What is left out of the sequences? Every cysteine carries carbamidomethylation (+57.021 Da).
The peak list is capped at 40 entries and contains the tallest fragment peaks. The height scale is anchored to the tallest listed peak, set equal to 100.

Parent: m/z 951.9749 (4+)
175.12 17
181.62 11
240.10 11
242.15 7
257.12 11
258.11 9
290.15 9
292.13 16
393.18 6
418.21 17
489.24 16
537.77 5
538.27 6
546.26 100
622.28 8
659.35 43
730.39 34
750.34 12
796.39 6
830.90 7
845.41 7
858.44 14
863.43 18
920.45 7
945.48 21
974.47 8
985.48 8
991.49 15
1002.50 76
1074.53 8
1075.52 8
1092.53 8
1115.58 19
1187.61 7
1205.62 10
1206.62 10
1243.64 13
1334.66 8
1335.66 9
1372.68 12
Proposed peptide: YQTTQQLQTLEQQSASLQQDIEQLGSQAIGAQDR
Estimated probability: 0.99
Runners-up: nothing close
Monoisotopic mass: 3803.8562 Da
Precursor mass error: +3.8 ppm
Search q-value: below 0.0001
Precursor neutral mass: 3803.870 Da
Residues whose order the peaks leave open: Y1-Q2, T4-Q5, Q12-I21
Assignments: y(1) (175.12); internal EQ-H2O (240.10); internal QL (242.15); internal QQ (257.12); internal EQ (258.11); y(2) (290.15); b(2) (292.13); b(3) (393.18); y(3) (418.21); y(4) (489.24); y(5) (546.26); b(5) (622.28); y(6) (659.35); y(7) (730.39); b(6) (750.34); b(7)-H2O (845.41); y(8) (858.44); b(7) (863.43); y(17)-NH3++ (920.45); y(9) (945.48); b(8) (991.49); y(10) (1002.50); b(9)-H2O (1074.53); b(9)-H2O iso1 (1075.52); b(9) (1092.53); y(11) (1115.58); b(10)-H2O (1187.61); b(10) (1205.62); b(10) iso1 (1206.62); y(12) (1243.64); b(11) (1334.66); b(11) iso1 (1335.66); y(13) (1372.68)

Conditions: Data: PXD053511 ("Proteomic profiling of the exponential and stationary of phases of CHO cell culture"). Sampled organism(s): Cricetulus griseus. Proteins were subjected to digestion with trypsin. Fragmentation was carried out by HCD, with Orbitrap Eclipse as the instrument.